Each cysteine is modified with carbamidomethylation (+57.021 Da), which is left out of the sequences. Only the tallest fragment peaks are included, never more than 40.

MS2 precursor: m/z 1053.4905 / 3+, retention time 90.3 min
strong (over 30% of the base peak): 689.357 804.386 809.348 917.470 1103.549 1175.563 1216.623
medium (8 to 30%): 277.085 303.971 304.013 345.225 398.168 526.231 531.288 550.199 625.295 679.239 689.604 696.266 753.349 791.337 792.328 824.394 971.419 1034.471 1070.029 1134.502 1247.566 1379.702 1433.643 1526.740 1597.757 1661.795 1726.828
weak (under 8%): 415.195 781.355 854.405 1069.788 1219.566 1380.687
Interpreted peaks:
277.085: internal-M[Oxidation]E
345.225: y3
398.168: internal-PQGD
415.195: internal-WID
531.288: y5
550.199: b4-NH3
625.295: internal-PQGDQV
679.239: b5-NH3
689.357: y7
696.266: b5
781.355: a6
791.337: b6-H2O
792.328: b6-NH3
804.386: y8
809.348: b6
854.405: y15-H2O++
917.470: y9
1034.471: b8
1103.549: y10
1175.563: y21++
1216.623: y11
1379.702: y12
1433.643: b12
1526.740: y13
1597.757: y14
ID: QQYM[Oxidation]ELPQGDQVQAM[Oxidation]YIWIDGTGEGLR
Probability correct: 99%
Modified residues: oxidation on M4 and oxidation on M15 | Elemental formula: C137H208N36O46S2 | Monoisotopic mass: 3157.4485 Da | Precursor mass error: +0.4 ppm | Matched intensity: 80% | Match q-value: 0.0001 | Species: Danio rerio | Observed mass: 3157.450 Da

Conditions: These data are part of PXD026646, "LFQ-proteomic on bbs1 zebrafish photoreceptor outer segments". The material is from Danio rerio. The sample: material: photoreceptor outer segments (retina); genotype: bbs1 knockout; time: adult, 5 months; extract: sucrose gradient enriched outer segments. Enzyme: trypsin. Instrument: Q Exactive HF (fragmentation by HCD).